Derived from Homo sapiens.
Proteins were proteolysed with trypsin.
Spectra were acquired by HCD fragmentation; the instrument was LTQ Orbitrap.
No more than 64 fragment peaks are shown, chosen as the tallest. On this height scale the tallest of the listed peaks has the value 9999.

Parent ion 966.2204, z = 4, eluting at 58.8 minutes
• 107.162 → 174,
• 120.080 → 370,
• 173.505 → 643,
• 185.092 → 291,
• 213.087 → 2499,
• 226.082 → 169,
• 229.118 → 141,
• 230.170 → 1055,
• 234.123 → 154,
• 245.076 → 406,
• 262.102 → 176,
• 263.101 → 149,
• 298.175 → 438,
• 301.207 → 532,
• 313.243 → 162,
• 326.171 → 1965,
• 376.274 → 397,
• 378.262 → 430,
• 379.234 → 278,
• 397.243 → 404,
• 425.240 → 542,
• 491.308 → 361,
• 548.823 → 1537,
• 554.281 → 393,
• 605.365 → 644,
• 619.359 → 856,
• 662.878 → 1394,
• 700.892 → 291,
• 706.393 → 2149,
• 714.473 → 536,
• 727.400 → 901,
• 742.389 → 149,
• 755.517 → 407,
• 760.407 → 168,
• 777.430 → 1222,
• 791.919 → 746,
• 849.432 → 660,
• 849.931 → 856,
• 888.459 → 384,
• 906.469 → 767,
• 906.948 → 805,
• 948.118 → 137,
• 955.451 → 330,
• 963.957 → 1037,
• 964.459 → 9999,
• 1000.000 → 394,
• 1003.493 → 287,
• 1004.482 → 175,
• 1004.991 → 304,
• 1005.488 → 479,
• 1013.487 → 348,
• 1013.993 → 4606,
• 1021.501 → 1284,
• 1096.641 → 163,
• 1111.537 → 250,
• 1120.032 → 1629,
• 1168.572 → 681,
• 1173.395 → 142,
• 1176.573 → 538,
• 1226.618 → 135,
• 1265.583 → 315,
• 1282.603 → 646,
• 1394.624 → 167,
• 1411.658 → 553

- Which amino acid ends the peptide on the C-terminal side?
  Glutamate [E].

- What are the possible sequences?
  (tmt)-APK(tmt)PEDIDEEDDDVPDLVENFDEASK(tmt)NE
Match confidence: 99%

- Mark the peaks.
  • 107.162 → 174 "?",
• 120.080 → 370 "imm(F)",
• 173.505 → 643 "?",
• 185.092 → 291 "internal PD-CO",
• 213.087 → 2499 "internal PD",
• 226.082 → 169 "?",
• 229.118 → 141 "internal DI",
• 230.170 → 1055 "tag ion",
• 234.123 → 154 "?",
• 245.076 → 406 "y2-NH3",
• 262.102 → 176 "y2",
• 263.101 → 149 "internal FD",
• 298.175 → 438 "?",
• 301.207 → 532 "b1",
• 313.243 → 162 "?",
• 326.171 → 1965 "internal PDL",
• 376.274 → 397 "?",
• 378.262 → 430 "b3(2+)",
• 379.234 → 278 "?",
• 397.243 → 404 "?",
• 425.240 → 542 "internal VPDL",
• 491.308 → 361 "b5(2+)",
• 548.823 → 1537 "b6(2+)",
• 554.281 → 393 "internal PDLVE",
• 605.365 → 644 "b7(2+)",
• 619.359 → 856 "y3",
• 662.878 → 1394 "b8(2+)",
• 700.892 → 291 "?",
• 706.393 → 2149 "y4",
• 714.473 → 536 "?",
• 727.400 → 901 "b9(2+)",
• 742.389 → 149 "?",
• 755.517 → 407 "b3",
• 760.407 → 168 "y5-NH3",
• 777.430 → 1222 "y5",
• 791.919 → 746 "b10(2+)",
• 849.432 → 660 "b11(2+)",
• 849.931 → 856 "b11(2+) isotope",
• 888.459 → 384 "y6-H2O",
• 906.469 → 767 "y6",
• 906.948 → 805 "b12(2+)",
• 948.118 → 137 "?",
• 955.451 → 330 "b13-H2O(2+)",
• 963.957 → 1037 "?",
• 964.459 → 9999 "b13(2+)",
• 1000.000 → 394 "?",
• 1003.493 → 287 "y7-H2O",
• 1004.482 → 175 "?",
• 1004.991 → 304 "b14-H2O(2+)",
• 1005.488 → 479 "b14-NH3(2+)",
• 1013.487 → 348 "?",
• 1013.993 → 4606 "b14(2+)",
• 1021.501 → 1284 "y7",
• 1096.641 → 163 "b6",
• 1111.537 → 250 "?",
• 1120.032 → 1629 "b16(2+)",
• 1168.572 → 681 "y8",
• 1173.395 → 142 "?",
• 1176.573 → 538 "b17(2+)",
• 1226.618 → 135 "?",
• 1265.583 → 315 "y9-NH3",
• 1282.603 → 646 "y9",
• 1394.624 → 167 "y10-NH3",
• 1411.658 → 553 "y10"